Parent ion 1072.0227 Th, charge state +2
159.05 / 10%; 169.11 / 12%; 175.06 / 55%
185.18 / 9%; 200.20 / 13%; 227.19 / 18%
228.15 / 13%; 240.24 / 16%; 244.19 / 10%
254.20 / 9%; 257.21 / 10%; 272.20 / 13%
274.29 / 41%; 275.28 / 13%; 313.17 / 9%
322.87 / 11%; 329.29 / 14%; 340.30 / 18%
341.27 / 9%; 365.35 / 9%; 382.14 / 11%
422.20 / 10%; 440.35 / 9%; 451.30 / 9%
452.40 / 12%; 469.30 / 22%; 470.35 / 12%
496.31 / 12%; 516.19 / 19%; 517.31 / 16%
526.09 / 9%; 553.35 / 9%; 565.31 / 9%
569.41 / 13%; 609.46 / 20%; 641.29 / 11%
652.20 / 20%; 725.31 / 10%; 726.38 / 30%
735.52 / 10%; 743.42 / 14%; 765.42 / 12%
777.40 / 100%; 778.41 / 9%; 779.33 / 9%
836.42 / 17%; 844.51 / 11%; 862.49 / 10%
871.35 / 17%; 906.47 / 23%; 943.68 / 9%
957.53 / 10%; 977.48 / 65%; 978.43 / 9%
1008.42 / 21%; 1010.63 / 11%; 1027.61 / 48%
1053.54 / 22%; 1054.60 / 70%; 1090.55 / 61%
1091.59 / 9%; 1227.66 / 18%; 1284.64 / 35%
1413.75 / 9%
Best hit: ASVGSPSSGEGHLAEPALSAYR 99%
Formula: C91H143N27O33
Share of listed intensity explained: 44%
Cleavages seen: 13 of 21
Protein: Signal-induced proliferation-associated 1-like protein 3 (SIPA1L3, O60292)
Protein positions: 447-468
Order taken from the database: A1-S2, G4-S5, P6-G9, P16-A17, S19-Y21
Ions assigned: 175.06 -> y1 | 496.31 -> y4 | 609.46 -> y5 | 777.40 -> y7 | 906.47 -> y8 | 977.48 -> y9 | 1090.55 -> y10 | 1227.66 -> y11 | 1284.64 -> y12 | 1413.75 -> y13 | 871.35 -> y17++ | 943.68 -> y19++ | 159.05 -> b2 | 1053.54 -> b12 | 1027.61 -> y21-H2O++ | 778.41 -> y7 M+1 | 978.43 -> y9 M+1 | 1091.59 -> y10 M+1

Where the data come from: Source species: Homo sapiens. The sample: run type: fraction series; strain: HCCLM3; material: cultured cells; health: hepatocellular carcinoma; medium: DMEM with 10% fetal bovine serum; extract: whole-cell lysate tryptic peptides, high-pH reversed-phase fractionated; fraction: 3. The digestion used trypsin. Recorded with HCD fragmentation (instrument: Q Exactive HF). Fragment masses are of low resolution, good to about 0.5 m/z.